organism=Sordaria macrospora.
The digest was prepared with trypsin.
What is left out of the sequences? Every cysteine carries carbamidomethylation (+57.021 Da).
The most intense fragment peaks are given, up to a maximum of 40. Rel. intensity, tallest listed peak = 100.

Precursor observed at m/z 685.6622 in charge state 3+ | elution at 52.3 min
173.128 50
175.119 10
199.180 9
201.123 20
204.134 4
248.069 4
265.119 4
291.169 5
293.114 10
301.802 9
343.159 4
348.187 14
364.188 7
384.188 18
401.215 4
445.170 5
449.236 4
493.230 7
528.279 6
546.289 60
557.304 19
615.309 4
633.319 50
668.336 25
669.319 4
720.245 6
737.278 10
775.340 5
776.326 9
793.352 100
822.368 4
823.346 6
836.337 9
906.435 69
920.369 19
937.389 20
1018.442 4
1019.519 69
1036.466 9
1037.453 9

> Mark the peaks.
204.134 y(2) +GK; 291.169 y(3) +S; 348.187 y(4) +G; 449.236 y(5) +T; 546.289 y(6) +P; 633.319 y(7) +S; 793.352 y(8) +C; 906.435 y(9) +I; 1019.519 y(10) +L; 201.123 b(2) +SL; 364.188 b(3) +Y; 493.230 b(4) +E; 823.346 b(7) +TDN; 937.389 b(8) +N; 1036.466 b(9) +V; 528.279 y(6)-H2O; 615.309 y(7)-H2O; 775.340 y(8)-H2O; 776.326 y(8)-NH3; 920.369 b(8)-NH3; 1018.442 b(9)-H2O; 173.128 a(2); 248.069 int. CS; 265.119 int. YE-CO; 293.114 int. YE; 343.159 int. SPTG; 445.170 int. TDNN

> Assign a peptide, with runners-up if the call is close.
{"SLYETDNNVLICSPTGSGK": 0.99}

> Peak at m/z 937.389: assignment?
For m/z 937.389, the assignment is b(8): the first 8 residues (SLYETDNN), charge 1+.

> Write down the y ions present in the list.
y2, y3, y4, y5, y6, y7, y8, y9 and y10.